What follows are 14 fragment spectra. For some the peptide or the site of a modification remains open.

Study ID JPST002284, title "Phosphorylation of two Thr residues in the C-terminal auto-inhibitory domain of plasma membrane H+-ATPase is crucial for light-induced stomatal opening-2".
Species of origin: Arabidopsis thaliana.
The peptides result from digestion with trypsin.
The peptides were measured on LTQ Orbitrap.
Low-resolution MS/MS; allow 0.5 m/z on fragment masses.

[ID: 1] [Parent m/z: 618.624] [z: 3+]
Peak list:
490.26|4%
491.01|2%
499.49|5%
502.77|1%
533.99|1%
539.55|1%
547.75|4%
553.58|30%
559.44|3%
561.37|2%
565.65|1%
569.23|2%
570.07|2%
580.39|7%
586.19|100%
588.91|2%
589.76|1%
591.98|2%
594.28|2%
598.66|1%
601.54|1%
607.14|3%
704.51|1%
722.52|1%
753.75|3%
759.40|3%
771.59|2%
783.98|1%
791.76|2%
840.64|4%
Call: unassigned
Precursor neutral mass: 1852.850 Da

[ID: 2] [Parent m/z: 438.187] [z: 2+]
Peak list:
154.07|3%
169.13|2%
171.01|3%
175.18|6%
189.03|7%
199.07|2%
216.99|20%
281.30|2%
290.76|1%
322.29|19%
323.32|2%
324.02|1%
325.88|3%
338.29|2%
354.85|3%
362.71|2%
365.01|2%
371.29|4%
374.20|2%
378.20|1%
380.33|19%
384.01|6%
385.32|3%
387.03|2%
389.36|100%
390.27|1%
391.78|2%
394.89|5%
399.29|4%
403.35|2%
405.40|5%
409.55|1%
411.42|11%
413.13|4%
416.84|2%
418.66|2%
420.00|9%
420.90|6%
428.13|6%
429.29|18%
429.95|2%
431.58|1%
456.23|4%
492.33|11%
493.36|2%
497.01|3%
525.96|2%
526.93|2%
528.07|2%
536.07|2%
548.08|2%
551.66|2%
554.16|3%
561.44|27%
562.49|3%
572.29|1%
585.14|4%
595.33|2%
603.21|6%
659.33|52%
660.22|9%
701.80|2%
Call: SES[Phospho]GIFR (prob. 0.75)
Precursor neutral mass: 874.359 Da
Marked peaks: y1 at 175.18; a2 at 189.03; b2-H2O at 199.07; b2 at 216.99; y2 at 322.29; b3 at 384.01; precursor-H3PO4++ at 389.36; precursor-H2O++ at 429.29; b5-H3PO4 at 456.23; y4 at 492.33; y4 M+1 at 493.36; b5 at 554.16; y5-H3PO4 at 561.44; y5-H3PO4 M+1 at 562.49; b6-H3PO4 at 603.21; y5 at 659.33; y5 M+1 at 660.22

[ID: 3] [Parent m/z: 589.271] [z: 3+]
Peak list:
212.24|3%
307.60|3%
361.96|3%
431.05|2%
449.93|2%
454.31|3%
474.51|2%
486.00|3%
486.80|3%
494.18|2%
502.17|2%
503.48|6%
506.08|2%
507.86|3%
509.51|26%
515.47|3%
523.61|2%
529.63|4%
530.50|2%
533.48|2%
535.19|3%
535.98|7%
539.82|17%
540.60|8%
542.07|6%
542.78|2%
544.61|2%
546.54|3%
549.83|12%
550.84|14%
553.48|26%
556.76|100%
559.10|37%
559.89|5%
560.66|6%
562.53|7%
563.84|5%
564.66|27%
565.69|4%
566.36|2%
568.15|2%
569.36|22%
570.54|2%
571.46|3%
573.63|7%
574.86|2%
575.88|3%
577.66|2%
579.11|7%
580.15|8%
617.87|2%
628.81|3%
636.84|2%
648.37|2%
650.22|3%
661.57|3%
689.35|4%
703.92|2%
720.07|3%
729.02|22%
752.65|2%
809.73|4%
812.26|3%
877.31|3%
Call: AAS[Phospho]PSHEKVETVSSEK (prob. 0.45)
Precursor neutral mass: 1764.791 Da
Marked peaks: b3-H3PO4 at 212.24; y14-H3PO4+++ or b10-H3PO4++ at 509.51; b10-H2O++ at 549.83; precursor-H3PO4+++ at 556.76; b10++ at 559.10; y13++ at 729.02

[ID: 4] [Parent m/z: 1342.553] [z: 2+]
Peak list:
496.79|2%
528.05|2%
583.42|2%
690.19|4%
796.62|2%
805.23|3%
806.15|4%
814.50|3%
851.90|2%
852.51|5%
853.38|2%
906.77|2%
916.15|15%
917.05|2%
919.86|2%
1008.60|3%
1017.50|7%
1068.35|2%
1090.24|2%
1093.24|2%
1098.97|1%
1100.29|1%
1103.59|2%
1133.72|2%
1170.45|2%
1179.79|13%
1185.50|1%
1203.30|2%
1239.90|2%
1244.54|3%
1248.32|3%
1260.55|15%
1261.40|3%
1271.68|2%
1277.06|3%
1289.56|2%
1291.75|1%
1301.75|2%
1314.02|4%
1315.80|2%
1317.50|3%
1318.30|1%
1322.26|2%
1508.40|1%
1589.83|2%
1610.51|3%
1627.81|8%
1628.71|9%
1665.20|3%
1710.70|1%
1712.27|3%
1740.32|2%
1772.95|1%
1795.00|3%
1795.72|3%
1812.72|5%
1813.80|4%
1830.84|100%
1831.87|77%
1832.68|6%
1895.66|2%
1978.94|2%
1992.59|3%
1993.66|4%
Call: TLKTS[Phospho]DQYLMAS[Phospho]SMDGTLYDQR (prob. 0.15); T[Phospho]LKTSDQYLMAS[Phospho]SMDGTLYDQR (prob. 0.10); TLKTSDQY[Phospho]LMAS[Phospho]SMDGTLYDQR (prob. 0.10); TLKT[Phospho]SDQYLMAS[Phospho]SMDGTLYDQR (prob. 0.05)
Precursor neutral mass: 2683.091 Da
Marked peaks (top candidate): y7 at 852.51; y7 M+1 at 853.38; y15++ at 916.15; b8 at 1017.50; b10-NH3 at 1244.54; y15-H2O at 1812.72; y15 at 1830.84; y15 M+1 at 1831.87

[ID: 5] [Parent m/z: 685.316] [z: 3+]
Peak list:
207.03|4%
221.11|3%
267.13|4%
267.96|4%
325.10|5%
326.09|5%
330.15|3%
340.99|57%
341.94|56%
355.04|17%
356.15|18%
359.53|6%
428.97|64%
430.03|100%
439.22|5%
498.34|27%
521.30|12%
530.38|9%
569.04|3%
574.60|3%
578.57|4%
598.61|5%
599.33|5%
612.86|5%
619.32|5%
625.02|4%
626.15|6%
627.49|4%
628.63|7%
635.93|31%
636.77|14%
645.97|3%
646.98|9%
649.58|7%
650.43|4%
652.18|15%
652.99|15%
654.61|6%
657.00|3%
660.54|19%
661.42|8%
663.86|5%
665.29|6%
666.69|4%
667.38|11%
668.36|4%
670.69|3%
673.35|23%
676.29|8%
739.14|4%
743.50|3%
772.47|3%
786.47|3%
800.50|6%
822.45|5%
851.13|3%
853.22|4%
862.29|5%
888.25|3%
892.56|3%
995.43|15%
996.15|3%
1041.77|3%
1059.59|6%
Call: not identified
Precursor neutral mass: 2052.926 Da

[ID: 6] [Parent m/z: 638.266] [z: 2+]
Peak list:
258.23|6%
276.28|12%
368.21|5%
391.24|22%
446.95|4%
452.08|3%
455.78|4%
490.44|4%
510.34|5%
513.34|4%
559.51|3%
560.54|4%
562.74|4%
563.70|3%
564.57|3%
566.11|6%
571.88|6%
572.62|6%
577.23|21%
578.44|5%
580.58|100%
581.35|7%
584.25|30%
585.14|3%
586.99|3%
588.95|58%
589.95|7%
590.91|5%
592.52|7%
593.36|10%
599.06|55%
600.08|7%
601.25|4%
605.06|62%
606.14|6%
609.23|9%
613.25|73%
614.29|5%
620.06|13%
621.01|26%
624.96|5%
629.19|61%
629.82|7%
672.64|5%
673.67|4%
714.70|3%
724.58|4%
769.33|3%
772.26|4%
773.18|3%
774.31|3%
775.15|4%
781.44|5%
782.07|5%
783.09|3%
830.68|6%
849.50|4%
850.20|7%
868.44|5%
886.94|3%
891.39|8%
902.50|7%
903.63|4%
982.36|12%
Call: QQQS[Phospho]FSVDEK (prob. 0.98)
Chemical formula: C50H79N14O23P
Theoretical neutral mass: 1274.5180 Da
Precursor neutral mass: 1274.517 Da
Marked peaks: y2-H2O at 258.23; y2 at 276.28; b3-NH3 at 368.21; y3 at 391.24; y4 at 490.44; y5 at 577.23; precursor-H3PO4++ at 588.95; precursor-H2O++ at 629.19; b6-NH3 at 769.33; b7-NH3 at 868.44; y7 at 891.39; b8-H3PO4 at 902.50; b8-H3PO4 M+1 at 903.63; b8-H2O at 982.36

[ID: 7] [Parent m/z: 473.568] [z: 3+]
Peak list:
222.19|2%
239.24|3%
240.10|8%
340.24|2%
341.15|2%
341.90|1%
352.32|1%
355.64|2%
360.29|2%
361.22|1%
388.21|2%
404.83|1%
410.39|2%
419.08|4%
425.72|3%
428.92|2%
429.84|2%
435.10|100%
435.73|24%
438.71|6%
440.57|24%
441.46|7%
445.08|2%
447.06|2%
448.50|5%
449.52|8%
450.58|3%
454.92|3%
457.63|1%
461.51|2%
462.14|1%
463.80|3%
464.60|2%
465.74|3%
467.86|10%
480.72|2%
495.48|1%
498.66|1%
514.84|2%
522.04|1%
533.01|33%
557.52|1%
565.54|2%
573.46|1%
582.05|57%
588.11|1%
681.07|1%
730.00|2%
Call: QKPVERPGS[Phospho]GAGR (prob. 0.25)
Precursor neutral mass: 1417.682 Da
Marked peaks: b2-H2O at 239.24; b2-NH3 at 240.10; y9-H3PO4++ or b4-H2O at 435.10; precursor-H2O+++ at 467.86; y11-H3PO4++ or y10++ at 533.01; y11++ at 582.05

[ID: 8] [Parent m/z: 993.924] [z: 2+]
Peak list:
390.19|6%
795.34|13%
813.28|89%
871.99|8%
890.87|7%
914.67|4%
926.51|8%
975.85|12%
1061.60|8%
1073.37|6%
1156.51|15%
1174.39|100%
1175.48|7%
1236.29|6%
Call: FFTPEEYFIPSSTS[Phospho]PGT (prob. 0.60); FFTPEEYFIPS[Phospho]STSPGT (prob. 0.10); FFTPEEYFIPSS[Phospho]TSPGT (prob. 0.10); FFTPEEYFIPSST[Phospho]SPGT (prob. 0.05)
Precursor neutral mass: 1985.833 Da
Marked peaks (top candidate): y8-H2O at 795.34; y8 at 813.28; b7 at 914.67; y9 at 926.51; b8 at 1061.60; y10 at 1073.37; b9-H2O at 1156.51; b9 at 1174.39; b9 M+1 at 1175.48; y11 at 1236.29

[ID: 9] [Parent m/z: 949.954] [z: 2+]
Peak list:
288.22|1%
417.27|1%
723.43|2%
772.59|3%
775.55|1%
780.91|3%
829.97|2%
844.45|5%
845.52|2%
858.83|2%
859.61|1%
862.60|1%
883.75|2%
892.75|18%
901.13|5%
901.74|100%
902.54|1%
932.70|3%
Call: unknown
Precursor neutral mass: 1897.893 Da

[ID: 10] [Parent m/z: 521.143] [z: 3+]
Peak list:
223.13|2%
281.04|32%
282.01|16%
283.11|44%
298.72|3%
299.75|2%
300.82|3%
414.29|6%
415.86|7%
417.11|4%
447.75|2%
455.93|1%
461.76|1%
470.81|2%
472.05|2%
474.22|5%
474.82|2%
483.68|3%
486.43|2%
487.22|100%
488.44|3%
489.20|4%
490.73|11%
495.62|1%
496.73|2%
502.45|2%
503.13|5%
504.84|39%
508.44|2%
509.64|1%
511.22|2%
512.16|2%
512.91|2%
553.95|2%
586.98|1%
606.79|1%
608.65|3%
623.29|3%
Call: unassigned
Precursor neutral mass: 1560.407 Da

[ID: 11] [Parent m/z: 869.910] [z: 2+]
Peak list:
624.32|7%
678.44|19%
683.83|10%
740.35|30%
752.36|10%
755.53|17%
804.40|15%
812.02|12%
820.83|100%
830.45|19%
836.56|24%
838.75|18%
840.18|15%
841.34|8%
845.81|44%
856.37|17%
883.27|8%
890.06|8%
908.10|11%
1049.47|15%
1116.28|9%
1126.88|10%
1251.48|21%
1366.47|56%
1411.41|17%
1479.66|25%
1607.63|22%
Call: LLTANDDLS[Phospho]LDDLQI (prob. 0.90)
Chemical formula: C71H120N17O31P
Theoretical neutral mass: 1737.8074 Da
Precursor neutral mass: 1737.805 Da
Marked peaks: precursor-H3PO4++ at 820.83; b8 at 856.37; y7 at 883.27; b11 at 1251.48; b12 at 1366.47; y12 at 1411.41; b13 at 1479.66; b14 at 1607.63

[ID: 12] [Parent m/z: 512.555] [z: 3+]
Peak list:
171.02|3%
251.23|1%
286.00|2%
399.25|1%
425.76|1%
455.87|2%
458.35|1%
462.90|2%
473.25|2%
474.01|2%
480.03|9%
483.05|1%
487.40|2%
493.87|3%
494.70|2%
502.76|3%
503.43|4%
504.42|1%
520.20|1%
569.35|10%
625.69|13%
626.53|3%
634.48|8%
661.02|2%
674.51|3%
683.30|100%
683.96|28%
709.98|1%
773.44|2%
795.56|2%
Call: unidentified
Precursor neutral mass: 1534.643 Da

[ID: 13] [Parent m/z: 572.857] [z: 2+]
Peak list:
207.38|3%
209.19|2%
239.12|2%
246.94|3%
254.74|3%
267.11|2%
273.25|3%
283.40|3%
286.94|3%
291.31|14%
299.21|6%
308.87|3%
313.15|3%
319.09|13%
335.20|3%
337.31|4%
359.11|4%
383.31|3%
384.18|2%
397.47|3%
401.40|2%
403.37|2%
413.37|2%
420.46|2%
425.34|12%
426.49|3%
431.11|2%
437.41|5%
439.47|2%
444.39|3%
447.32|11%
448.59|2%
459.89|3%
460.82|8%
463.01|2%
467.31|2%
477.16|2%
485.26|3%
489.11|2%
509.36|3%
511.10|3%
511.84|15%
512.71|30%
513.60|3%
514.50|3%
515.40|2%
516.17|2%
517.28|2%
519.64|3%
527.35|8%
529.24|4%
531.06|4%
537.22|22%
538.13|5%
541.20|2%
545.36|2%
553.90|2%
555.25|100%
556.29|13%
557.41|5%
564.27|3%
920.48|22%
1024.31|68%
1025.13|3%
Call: unidentified
Precursor neutral mass: 1143.699 Da

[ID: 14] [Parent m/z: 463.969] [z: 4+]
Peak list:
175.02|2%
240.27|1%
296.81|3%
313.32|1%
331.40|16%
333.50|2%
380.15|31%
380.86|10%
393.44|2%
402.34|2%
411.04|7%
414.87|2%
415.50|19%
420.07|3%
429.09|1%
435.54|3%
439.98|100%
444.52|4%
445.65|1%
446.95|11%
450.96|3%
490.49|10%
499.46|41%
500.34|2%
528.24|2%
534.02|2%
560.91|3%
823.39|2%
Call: unassigned
Precursor neutral mass: 1851.847 Da